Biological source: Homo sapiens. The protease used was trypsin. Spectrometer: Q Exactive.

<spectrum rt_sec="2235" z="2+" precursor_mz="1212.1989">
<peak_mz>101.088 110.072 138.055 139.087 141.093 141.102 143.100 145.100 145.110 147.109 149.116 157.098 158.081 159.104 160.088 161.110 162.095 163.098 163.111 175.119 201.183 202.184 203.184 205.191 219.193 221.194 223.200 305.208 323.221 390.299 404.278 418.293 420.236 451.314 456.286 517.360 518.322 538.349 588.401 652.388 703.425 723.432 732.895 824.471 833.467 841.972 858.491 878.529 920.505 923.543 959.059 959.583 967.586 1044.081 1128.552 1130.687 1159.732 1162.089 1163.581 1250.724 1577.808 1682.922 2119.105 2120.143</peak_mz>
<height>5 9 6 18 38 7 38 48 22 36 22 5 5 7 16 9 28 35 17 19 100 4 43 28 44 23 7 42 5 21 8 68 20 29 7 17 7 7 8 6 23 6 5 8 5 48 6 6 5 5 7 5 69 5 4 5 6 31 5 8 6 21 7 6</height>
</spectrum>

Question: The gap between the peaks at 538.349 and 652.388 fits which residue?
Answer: Observed 114.039, residue mass 114.043, matched to asparagine (N).

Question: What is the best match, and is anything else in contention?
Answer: (+304.21)-IVADK(+304.21)DYSVTANSK(+304.21) 0.99

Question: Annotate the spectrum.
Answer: [(418.293, "b1"), (841.972, "b10-18^2+"), (305.208, "tag ion"), (451.314, "y1"), (703.425, "b4"), (390.299, "a1"), (1682.922, "b10-18"), (517.360, "b2"), (588.401, "b3"), (824.471, "y5"), (538.349, "y2"), (723.432, "y4"), (652.388, "y3"), (923.543, "y6")]

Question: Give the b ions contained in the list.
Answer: b1, b2, b3 and b4.

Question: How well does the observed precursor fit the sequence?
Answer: The calculated m/z equals 1212.1991; accordingly, the error equals -0.1 ppm.

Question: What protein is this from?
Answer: L-lactate dehydrogenase B chain (LDHB, P07195), residues 78 to 91.

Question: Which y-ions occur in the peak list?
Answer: y1, y2, y3, y4, y5 and y6.